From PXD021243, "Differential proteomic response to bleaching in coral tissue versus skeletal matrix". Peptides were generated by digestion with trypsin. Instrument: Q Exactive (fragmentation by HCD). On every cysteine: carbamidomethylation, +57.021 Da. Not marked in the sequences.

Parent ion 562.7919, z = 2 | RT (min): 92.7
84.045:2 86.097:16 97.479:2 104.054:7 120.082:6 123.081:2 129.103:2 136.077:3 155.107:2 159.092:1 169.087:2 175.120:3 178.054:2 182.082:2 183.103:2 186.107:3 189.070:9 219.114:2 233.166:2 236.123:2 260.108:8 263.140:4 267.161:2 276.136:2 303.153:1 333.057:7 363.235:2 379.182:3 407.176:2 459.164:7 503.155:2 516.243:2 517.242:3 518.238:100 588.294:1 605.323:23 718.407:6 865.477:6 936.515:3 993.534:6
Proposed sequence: MGAFLPWFR
Confidence in the match: confident
Lower-ranked matches: n/a
Theoretical neutral mass: 1123.5637 Da
Matched intensity: 40%
Backbone bonds with an ion: 6 of 8
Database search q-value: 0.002
Precursor neutral mass: 1123.569 Da
Termini: one end was not made by the enzyme
Peak assignments:
mz,ion
175.120,y1 +R
605.323,y4 +PWF
718.407,y5 +L
865.477,y6 +F
936.515,y7 +A
993.534,y8 +G
189.070,b2 +MG
260.108,b3 +A
407.176,b4 +F
588.294,y4-NH3
379.182,a4
276.136,GAF internal
86.097,imm(L/I)
104.054,imm(M)
120.082,imm(F)
159.092,imm(W)